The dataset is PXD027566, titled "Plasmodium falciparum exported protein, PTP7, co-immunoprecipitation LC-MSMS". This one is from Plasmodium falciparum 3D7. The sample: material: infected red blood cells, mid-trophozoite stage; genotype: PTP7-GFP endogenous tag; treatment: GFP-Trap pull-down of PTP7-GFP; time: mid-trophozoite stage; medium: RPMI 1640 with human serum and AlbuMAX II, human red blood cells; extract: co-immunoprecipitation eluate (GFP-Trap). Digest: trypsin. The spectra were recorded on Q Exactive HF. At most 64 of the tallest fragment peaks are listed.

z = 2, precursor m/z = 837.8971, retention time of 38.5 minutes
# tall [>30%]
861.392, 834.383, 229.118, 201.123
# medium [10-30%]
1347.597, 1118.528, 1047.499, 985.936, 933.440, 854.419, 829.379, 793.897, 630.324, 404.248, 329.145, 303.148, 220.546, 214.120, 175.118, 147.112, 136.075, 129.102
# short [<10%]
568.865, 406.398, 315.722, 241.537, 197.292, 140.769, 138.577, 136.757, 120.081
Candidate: DLVNDANVDADESGLK
Certainty: firm
Calculated monoisotopic mass: 1673.7744 Da | Matched intensity: 61% | Bond coverage: 8 of 15 | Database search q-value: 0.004 | Protein match: Proliferating cell nuclear antigen 1 (PCNA1, P61074) | Residues: 21-36 | Taxon: Plasmodium falciparum | Neutral mass: 1673.780 Da
Assignments:
229.118 → b2
201.123 → a2
834.383 → y8
404.248 → y4
1047.499 → y10
1118.528 → y11
1347.597 → y13
933.440 → y9
129.102 → y1-H2O
829.379 → parent-NH3(2+)
147.112 → y1
329.145 → internal VND